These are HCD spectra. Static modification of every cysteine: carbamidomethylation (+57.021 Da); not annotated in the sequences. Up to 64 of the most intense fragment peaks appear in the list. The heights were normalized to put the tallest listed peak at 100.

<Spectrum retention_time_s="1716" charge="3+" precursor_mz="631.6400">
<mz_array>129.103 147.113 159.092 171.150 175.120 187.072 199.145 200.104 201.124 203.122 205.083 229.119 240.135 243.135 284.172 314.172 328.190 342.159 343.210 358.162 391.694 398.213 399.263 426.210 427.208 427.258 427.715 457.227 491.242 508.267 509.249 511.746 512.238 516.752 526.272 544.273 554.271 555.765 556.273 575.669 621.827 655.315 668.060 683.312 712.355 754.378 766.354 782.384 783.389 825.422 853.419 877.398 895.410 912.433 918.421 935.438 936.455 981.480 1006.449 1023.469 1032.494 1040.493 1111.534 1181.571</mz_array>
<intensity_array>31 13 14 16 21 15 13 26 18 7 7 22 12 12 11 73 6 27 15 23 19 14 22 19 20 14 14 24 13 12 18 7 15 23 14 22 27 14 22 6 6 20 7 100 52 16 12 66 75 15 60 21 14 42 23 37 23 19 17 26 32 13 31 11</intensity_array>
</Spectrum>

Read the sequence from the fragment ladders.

The precursor sits at m/z 631.6400 with charge 3+, so the neutral mass is 1891.898 Da.

The y ladder begins at 19.018 (water plus a proton) and is read from the C-terminus:
y1 147.113: +128.095 = K
y2 284.172: +137.059 = H
y3 398.213: +114.041 = N
y4 526.272: +128.059 = Q
y5 712.355: +186.083 = W
y6 783.389: +71.034 = A
y7 912.433: +129.044 = E
y8 1040.493: +128.060 = Q
y9 1111.534: +71.041 = A
Remaining mass between the last y ion and MH+: 781.37 = an open gap

b ions: N-terminus first, starting mass one proton (1.007):
b ion 426.210: +425.203 = an open gap
b ion 554.271: +128.061 = Q
b ion 683.312: +129.041 = E
b ion 782.384: +99.072 = V
b ion 853.419: +71.035 = A
b ion 981.480: +128.061 = Q

Reading, N- to C-terminus: <gap 425.203>QEVAQEAWQNHK (unresolved stretches are given as masses).

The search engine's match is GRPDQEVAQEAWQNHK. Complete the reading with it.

425.203: GRPD, 425.202 by calculation
Calculated mass 1891.893 Da; observed 1891.898 Da.

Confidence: confident
Fragment matches:
147.113	y1 +K
284.172	y2 +H
398.213	y3 +N
526.272	y4 +Q
712.355	y5 +W
783.389	y6 +A
912.433	y7 +E
1040.493	y8 +Q
1111.534	y9 +A
556.273	y9(2+)
426.210	b4
554.271	b5 +Q
683.312	b6 +E
342.159	b6(2+)
782.384	b7 +V
391.694	b7(2+)
853.419	b8 +A
427.208	b8(2+)
981.480	b9 +Q
491.242	b9(2+)
555.765	b10(2+) +E
129.103	y1-H2O
508.267	y4-H2O
509.249	y4-NH3
895.410	y7-NH3
1023.469	y8-NH3
511.746	y8-H2O(2+)
512.238	y8-NH3(2+)
655.315	a6
825.422	a8
200.104	internal AQ
201.124	internal EV-CO
229.119	internal EV
159.092	imm(W)